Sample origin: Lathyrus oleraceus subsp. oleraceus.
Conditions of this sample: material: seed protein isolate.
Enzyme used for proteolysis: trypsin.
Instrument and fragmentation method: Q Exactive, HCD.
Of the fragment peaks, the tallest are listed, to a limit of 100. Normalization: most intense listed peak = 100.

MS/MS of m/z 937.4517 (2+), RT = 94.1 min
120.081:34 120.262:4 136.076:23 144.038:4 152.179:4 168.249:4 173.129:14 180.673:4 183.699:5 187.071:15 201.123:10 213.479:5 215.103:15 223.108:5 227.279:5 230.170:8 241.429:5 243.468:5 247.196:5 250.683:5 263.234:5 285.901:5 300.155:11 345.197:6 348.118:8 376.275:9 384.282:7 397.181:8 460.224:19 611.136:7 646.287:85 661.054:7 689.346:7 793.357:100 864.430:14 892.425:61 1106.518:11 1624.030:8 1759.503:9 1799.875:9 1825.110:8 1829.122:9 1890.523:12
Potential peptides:
  (+229.16)-DDADFVVDALDYSIS - 75%
Matched peaks: b1 345.20, b2 460.22, b4 646.29, b5 793.36, b6 892.43, b8 1106.52, y2-H2O 201.12, a6 864.43, DA internal 187.07, VD internal 215.10, DAL internal 300.16, imm. F 120.08, imm. Y 136.08, whole tag 230.17